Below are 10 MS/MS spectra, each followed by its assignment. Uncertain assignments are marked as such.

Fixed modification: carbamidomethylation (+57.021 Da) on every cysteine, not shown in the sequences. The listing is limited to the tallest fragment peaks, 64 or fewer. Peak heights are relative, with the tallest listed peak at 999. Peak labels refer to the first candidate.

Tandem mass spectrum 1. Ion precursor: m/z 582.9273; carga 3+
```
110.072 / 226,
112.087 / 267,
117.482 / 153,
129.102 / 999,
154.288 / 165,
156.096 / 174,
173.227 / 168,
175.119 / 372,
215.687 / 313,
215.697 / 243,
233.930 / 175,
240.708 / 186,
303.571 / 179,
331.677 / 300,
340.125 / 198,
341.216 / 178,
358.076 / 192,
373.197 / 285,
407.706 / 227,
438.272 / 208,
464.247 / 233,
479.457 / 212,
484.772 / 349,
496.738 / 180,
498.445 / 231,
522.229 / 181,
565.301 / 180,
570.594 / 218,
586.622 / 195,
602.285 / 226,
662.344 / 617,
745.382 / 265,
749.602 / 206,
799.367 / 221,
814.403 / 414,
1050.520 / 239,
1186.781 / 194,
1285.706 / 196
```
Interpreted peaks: no assignments
Shortlist: no reliable match
Neutral mass: 1745.760 Da

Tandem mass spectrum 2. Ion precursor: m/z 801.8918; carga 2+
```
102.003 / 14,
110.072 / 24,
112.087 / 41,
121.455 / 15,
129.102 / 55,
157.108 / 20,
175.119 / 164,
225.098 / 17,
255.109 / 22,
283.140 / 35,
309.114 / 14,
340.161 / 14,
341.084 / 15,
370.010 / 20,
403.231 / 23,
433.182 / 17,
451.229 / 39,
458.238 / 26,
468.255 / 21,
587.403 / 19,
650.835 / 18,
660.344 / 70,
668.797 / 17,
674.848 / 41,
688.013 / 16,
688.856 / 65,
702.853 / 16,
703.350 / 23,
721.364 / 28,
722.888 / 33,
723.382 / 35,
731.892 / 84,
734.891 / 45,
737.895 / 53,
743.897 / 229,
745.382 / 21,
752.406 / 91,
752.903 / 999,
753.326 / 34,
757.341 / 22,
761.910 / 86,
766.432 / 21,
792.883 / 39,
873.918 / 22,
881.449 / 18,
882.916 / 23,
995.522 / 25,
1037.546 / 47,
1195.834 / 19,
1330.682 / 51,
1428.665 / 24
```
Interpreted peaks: no assignments
Shortlist: no confident match
Neutral mass: 1601.769 Da

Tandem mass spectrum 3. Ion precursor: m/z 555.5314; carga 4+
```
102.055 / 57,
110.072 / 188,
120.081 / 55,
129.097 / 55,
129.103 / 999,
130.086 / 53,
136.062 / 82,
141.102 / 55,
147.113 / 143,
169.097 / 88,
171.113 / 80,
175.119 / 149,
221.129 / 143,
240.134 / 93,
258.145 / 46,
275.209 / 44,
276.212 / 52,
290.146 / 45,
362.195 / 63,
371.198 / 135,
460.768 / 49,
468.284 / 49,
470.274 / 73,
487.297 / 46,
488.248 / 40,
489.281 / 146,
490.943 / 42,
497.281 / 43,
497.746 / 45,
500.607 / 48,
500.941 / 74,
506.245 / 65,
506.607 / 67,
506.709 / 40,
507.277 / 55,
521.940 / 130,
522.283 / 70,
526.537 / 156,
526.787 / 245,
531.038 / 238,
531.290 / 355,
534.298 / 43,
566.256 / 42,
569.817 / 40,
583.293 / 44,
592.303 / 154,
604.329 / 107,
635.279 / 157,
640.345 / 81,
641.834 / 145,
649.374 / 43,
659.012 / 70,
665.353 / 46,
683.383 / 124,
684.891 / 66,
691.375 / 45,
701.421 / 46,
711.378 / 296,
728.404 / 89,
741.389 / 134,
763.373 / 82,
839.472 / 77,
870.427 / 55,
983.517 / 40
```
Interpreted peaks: y1 = 147.113, y5 = 604.329, y6 = 741.389, y6^2 = 371.198, y7 = 870.427, y8 = 983.517, y10^2 = 592.303, y11^2 = 641.834, b4 = 470.274, y1-18 = 129.103, y1-17 = 130.086, y2-18 = 258.145, y6-18^2 = 362.195, y10-18^2 = 583.293, b2-17^2 = 120.081, b6-98 = 640.345, b7-98 = 711.378, b8-98 = 839.472, b11-98^2 = 569.817, p-98^4 = 531.038, imm(E) = 102.055, imm(H) = 110.072, p-98^4 iso1 = 531.290
Shortlist:
* VRVDS(+79.97)TAKVAEIEHAEKEK 50%
* VRVDST(+79.97)AKVAEIEHAEKEK 45%
The fragments leave the site open.
Protein match: T-complex protein 1 subunit beta (CCT2, P78371)
Taxon: Homo sapiens
Neutral mass: 2218.096 Da

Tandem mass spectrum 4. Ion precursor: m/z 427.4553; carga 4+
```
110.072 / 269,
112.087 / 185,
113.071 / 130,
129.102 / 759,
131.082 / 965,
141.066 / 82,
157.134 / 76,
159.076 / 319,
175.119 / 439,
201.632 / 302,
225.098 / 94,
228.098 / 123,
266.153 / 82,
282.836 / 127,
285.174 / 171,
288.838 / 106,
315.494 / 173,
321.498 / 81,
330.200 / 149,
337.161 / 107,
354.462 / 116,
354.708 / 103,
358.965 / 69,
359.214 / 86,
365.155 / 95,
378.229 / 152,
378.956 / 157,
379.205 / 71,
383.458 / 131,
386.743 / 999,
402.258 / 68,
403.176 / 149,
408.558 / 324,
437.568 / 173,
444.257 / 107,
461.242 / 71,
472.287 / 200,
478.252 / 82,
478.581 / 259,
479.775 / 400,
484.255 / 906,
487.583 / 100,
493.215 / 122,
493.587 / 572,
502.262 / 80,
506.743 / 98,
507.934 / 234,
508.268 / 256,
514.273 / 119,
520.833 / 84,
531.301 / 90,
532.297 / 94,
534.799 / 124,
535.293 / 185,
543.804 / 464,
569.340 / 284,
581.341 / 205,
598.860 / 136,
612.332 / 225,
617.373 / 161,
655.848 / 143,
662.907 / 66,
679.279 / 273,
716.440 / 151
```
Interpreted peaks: y1 = 175.119, y3 = 402.258, y3^2 = 201.632, y4 = 531.301, y4^2 = 266.153, y5^2 = 330.200, y6^2 = 386.743, y7^2 = 444.257, y8^2 = 479.775, y9^2 = 543.804, y10^2 = 612.332, y10^3 = 408.558, y11^2 = 655.848, y11^3 = 437.568, b2 = 159.076, y4-17 = 514.273, y6-17^2 = 378.229, y9-18^2 = 534.799, y9-17^2 = 535.293, b2-18 = 141.066, b3-98 = 228.098, a2 = 131.082, int SH = 225.098, int HQA = 337.161, imm(H) = 110.072, imm(R-17) = 112.087
Shortlist:
* SAS(+79.97)ASHQADIKEARR 55%
* S(+79.97)ASASHQADIKEARR 40%
* SASAS(+79.97)HQADIKEARR 5%
The fragments leave the site open.
Protein match: Delta(14)-sterol reductase LBR (LBR, Q14739)
Taxon: Homo sapiens
Neutral mass: 1705.792 Da

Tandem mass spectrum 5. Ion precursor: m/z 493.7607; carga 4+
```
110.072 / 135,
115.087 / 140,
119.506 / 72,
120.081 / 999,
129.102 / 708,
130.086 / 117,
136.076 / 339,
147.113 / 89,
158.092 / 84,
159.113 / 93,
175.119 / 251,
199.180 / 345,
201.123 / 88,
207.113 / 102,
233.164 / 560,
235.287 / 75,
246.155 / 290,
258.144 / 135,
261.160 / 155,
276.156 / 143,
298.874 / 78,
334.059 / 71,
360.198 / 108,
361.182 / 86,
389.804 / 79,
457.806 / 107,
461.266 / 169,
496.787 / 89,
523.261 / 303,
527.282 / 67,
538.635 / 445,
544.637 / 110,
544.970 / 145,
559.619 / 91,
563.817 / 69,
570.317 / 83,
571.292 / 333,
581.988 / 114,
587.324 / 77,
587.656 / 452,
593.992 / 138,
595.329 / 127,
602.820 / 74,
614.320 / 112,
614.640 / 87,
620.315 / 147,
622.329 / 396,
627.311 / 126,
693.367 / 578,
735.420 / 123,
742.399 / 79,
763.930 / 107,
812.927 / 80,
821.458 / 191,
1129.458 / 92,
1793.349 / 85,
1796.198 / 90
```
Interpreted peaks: y1 = 175.119, y2 = 246.155, y3 = 360.198, y4 = 523.261, y5 = 622.329, y6 = 693.367, y7 = 821.458, y15^3 = 571.292, y16^3 = 620.315, b2 = 261.160, y1-17 = 158.092, y13-98^2 = 735.420, y14-98^2 = 763.930, a2 = 233.164, imm(F) = 120.081, imm(Y) = 136.076
Shortlist:
* IFSGPKRS(+79.97)PTKAVYNAR 90%
* IFSGPKRSPT(+79.97)KAVYNAR 10%
The fragments leave the site open.
Matched intensity: 47%
Protein match: Wings apart-like protein homolog (WAPL, Q7Z5K2)
Taxon: Homo sapiens
Neutral mass: 1971.014 Da

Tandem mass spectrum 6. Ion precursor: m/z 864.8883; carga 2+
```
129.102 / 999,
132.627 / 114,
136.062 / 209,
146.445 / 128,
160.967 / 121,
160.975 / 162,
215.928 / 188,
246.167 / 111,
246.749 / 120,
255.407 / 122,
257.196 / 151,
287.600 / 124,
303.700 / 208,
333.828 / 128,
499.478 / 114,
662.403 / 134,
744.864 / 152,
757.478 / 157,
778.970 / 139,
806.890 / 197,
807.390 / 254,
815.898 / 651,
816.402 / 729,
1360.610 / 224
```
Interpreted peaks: no assignments
Shortlist: no peptide assigned
Neutral mass: 1727.762 Da

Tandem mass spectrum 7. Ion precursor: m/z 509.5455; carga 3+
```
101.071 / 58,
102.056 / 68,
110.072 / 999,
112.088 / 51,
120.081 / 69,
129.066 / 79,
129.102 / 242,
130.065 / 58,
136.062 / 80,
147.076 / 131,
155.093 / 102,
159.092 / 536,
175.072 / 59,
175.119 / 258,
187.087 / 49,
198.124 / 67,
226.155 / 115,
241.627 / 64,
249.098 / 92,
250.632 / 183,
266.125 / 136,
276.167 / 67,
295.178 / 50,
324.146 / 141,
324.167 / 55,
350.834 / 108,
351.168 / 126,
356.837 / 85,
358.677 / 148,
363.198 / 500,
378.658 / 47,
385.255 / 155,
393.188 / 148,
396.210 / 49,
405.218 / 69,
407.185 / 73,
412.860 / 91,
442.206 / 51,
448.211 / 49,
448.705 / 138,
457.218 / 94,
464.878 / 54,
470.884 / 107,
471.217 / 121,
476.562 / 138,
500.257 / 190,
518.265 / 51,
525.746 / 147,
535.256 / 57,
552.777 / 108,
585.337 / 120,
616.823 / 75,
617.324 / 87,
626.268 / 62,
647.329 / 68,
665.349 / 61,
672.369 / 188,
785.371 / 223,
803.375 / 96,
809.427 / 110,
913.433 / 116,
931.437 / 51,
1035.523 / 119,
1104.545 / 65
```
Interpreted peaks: y1 = 175.119, y2 = 276.167, y3 = 363.198, y4 = 500.257, y4^2 = 250.632, y5 = 647.329, y5^2 = 324.167, b2 = 175.072, b5 = 626.268, y4-18^2 = 241.627, y6-98^2 = 358.677, y7-98 = 803.375, y8-98 = 931.437, a2 = 147.076, int HQ = 266.125, int WH = 324.146, imm(Q) = 101.071, imm(H) = 110.072, imm(R-17) = 112.088, imm(F) = 120.081, imm(W) = 159.092
Shortlist:
* SSWHQSS(+79.97)FHSTR 75%
* SSWHQS(+79.97)SFHSTR 25%
The fragments leave the site open.
Protein match: Plakophilin-2 (PKP2, Q99959)
Taxon: Homo sapiens
Neutral mass: 1525.615 Da

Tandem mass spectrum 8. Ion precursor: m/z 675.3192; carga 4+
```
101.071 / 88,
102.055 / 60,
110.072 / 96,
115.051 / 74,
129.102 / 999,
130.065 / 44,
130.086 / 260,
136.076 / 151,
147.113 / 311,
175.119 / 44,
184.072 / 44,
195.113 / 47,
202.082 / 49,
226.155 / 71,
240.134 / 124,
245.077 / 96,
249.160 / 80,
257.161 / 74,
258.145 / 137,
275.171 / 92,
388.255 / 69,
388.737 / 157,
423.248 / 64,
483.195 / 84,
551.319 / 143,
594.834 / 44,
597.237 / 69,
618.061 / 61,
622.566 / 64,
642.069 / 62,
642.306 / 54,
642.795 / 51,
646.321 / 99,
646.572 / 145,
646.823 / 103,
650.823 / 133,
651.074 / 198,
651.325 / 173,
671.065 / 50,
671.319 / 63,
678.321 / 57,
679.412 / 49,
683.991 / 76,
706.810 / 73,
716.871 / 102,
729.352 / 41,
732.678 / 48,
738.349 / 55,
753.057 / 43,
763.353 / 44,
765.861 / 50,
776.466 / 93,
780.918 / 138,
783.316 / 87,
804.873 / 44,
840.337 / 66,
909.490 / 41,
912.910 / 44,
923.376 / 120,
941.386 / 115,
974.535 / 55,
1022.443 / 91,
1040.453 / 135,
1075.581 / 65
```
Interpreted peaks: y1 = 147.113, y2 = 275.171, y3 = 388.255, y4 = 551.319, y5 = 679.412, y6 = 776.466, y6^2 = 388.737, y12^2 = 765.861, b2 = 115.051, b3 = 202.082, b6 = 483.195, b7 = 597.237, b8 = 783.316, b9 = 840.337, b10 = 941.386, b11 = 1040.453, b14^2 = 706.810, b15^2 = 763.353, y1-18 = 129.102, y1-17 = 130.086, y2-18 = 257.161, y2-17 = 258.145, y7-98^2 = 423.248, y8-98 = 974.535, y9-98 = 1075.581, y10-98^2 = 594.834, y12-98^2 = 716.871, y13-98^2 = 780.918, y16-98^2 = 909.490, b3-18 = 184.072, b10-18 = 923.376, b11-18 = 1022.443, b16-18^2 = 804.873, b18-98^2 = 912.910, p-98^4 = 650.823, p-17^4 = 671.065, int PK = 226.155, int DE = 245.077, imm(Q) = 101.071, imm(E) = 102.055, imm(H) = 110.072, imm(Y) = 136.076, p-98^4 iso1 = 651.074, p-98^4 iso2 = 651.325, p-17^4 iso1 = 671.319
Shortlist:
* GGSGSHNWGTVKDELTES(+79.97)PKYIQK 95%
Matched intensity: 80%
Protein match: SERPINE1 mRNA-binding protein 1 (SERBP1, Q8NC51)
Taxon: Homo sapiens
Neutral mass: 2697.248 Da

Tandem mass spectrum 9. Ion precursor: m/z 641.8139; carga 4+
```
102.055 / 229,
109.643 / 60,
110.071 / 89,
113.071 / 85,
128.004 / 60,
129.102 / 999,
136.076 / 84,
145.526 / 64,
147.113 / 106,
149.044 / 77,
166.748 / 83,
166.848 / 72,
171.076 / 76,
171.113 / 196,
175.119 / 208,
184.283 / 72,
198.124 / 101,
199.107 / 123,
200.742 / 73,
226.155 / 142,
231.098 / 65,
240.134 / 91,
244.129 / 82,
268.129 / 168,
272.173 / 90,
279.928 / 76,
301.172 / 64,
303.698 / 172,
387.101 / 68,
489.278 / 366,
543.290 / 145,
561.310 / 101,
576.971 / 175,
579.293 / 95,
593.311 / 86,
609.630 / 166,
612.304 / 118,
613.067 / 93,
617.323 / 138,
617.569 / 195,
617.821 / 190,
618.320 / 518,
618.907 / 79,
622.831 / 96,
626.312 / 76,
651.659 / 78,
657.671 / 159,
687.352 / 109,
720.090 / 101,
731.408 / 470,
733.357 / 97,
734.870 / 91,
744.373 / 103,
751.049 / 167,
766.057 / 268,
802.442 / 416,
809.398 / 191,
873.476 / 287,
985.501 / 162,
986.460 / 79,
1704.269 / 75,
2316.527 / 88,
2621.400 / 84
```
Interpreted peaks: y1 = 175.119, y4 = 489.278, y5 = 618.320, y6 = 731.408, y7 = 802.442, y8 = 873.476, y12^2 = 622.831, y13^2 = 687.352, y14^2 = 744.373, y18^2 = 985.501, b2 = 199.107, b3-98 = 268.129, b14-98^2 = 733.357, a2 = 171.113, p-98^4 = 617.323, imm(E) = 102.055, p-98^4 iso1 = 617.569, p-98^4 iso2 = 617.821
Shortlist:
* TPS(+79.97)TKPKQENEGGEKAALESQVR 75%
* TPST(+79.97)KPKQENEGGEKAALESQVR 15%
* T(+79.97)PSTKPKQENEGGEKAALESQVR 5%
The fragments leave the site open.
Protein match: Cytospin-B (SPECC1, Q5M775)
Taxon: Homo sapiens
Neutral mass: 2563.226 Da

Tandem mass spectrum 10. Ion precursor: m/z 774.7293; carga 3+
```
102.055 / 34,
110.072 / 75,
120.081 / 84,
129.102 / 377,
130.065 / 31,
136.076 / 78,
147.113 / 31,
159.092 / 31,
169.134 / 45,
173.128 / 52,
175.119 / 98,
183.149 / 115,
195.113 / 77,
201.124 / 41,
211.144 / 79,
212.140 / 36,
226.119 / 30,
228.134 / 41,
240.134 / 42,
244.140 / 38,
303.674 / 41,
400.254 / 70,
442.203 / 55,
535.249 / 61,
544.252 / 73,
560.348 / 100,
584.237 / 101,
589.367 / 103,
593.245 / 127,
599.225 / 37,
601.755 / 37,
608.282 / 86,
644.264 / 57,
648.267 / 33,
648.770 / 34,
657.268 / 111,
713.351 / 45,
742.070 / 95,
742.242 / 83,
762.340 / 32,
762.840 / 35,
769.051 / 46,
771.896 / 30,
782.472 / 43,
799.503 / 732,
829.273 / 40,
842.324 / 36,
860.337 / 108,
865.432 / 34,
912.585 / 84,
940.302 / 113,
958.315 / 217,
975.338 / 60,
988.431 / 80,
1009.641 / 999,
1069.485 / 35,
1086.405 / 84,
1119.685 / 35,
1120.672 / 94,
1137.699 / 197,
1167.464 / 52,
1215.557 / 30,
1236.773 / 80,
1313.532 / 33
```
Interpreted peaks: y1 = 175.119, y5 = 589.367, y7 = 799.503, y7^2 = 400.254, y8 = 912.585, y9 = 1009.641, y10 = 1137.699, y11 = 1236.773, b2 = 244.140, b6 = 742.242, b7 = 829.273, b8 = 958.315, b9 = 1086.405, b10^2 = 593.245, b11 = 1313.532, b11^2 = 657.268, b13^2 = 762.340, y7-17 = 782.472, y10-18 = 1119.685, y10-17 = 1120.672, y10-18^2 = 560.348, b4-98 = 442.203, b6-98 = 644.264, b8-98 = 860.337, b8-18 = 940.302, b9-98 = 988.431, b10-18 = 1167.464, b10-98^2 = 544.252, b10-18^2 = 584.237, b11-98 = 1215.557, b11-98^2 = 608.282, b11-18^2 = 648.267, b11-17^2 = 648.770, b13-98^2 = 713.351, p-98^3 = 742.070, p-17^3 = 769.051, int IS-28 = 173.128, int PL-28 = 183.149, int IS = 201.124, int PL = 211.144, int QP = 226.119, int VQ = 228.134, imm(E) = 102.055, b13^2 iso1 = 762.840
Shortlist:
* SRS(+79.97)ESDSEKVQPLPISTIIR 70%
* SRSES(+79.97)DSEKVQPLPISTIIR 20%
The fragments leave the site open.
Protein match: E3 ubiquitin-protein ligase MSL2 (MSL2, Q9HCI7)
Taxon: Homo sapiens
Neutral mass: 2321.166 Da

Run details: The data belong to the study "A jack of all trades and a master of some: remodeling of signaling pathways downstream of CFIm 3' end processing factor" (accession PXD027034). The sample was obtained from Homo sapiens. Data were collected on Q Exactive HF.